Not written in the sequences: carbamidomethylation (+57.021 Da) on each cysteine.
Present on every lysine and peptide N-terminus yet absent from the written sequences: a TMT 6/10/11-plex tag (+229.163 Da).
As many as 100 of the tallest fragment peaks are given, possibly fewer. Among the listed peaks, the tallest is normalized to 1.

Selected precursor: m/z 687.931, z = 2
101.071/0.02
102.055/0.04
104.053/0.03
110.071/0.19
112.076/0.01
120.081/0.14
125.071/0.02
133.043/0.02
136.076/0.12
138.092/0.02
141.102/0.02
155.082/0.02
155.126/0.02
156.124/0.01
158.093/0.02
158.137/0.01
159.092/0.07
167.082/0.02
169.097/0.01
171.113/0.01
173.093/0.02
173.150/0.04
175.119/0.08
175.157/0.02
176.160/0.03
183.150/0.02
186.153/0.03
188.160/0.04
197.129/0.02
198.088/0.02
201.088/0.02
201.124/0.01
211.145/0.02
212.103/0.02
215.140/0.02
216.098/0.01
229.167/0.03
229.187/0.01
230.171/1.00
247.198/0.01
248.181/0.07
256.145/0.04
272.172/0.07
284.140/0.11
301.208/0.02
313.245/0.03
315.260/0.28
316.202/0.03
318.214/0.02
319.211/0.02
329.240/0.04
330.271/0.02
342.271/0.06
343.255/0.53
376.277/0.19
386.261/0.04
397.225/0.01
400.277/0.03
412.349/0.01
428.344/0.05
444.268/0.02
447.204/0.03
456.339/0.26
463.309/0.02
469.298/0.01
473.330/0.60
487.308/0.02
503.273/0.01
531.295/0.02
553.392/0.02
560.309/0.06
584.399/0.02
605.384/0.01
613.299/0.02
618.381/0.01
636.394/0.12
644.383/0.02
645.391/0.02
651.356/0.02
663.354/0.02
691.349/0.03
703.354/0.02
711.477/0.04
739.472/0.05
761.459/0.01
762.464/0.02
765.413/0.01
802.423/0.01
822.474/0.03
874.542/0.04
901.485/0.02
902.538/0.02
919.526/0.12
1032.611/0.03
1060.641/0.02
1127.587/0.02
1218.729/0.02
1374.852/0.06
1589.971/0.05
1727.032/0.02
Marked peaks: {"376.277": "y(1)", "473.330": "y(2)", "636.394": "y(3)", "822.474": "y(4)", "919.526": "y(5)", "1032.611": "y(6)", "343.255": "b(1)", "456.339": "b(2)", "553.392": "b(3)", "739.472": "b(4)", "902.538": "b(5)", "618.381": "y(3)-18", "315.260": "a(1)", "428.344": "a(2)", "711.477": "a(4)", "874.542": "a(5)", "1374.852": "p", "183.150": "int. LP-28", "211.145": "int. LP", "256.145": "int. PW-28", "284.140": "int. PW", "397.225": "int. LPW", "447.204": "int. PWY", "136.076": "immonium Y", "159.092": "immonium W", "230.171": "intact tag"}
Peptide: ILPWYPK (0.99)
Molecular formula: C64[13C]8H109N11[15N]2O13
Explained intensity: 65%
Protein: THO complex subunit 2 (THOC2, Q8NI27)
Residues: 1130-1136
Organism: Homo sapiens
Residues whose order the peaks leave open: none

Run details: The sample was obtained from Homo sapiens. Conditions of this sample: strain: iPSC line with NKX2-1 GFP and SFTPC tdTomato reporters; material: iPSC-derived alveolar epithelial type 2 cells; genotype: doxycycline-inducible KRAS G12D in AAVS1; extract: whole proteome; tmt mix: doxycycline vs vehicle. The protease used was trypsin. The peptides were measured on Q Exactive HF-X. Where isotope peaks gave a fragment's charge, it was converted to its singly charged m/z.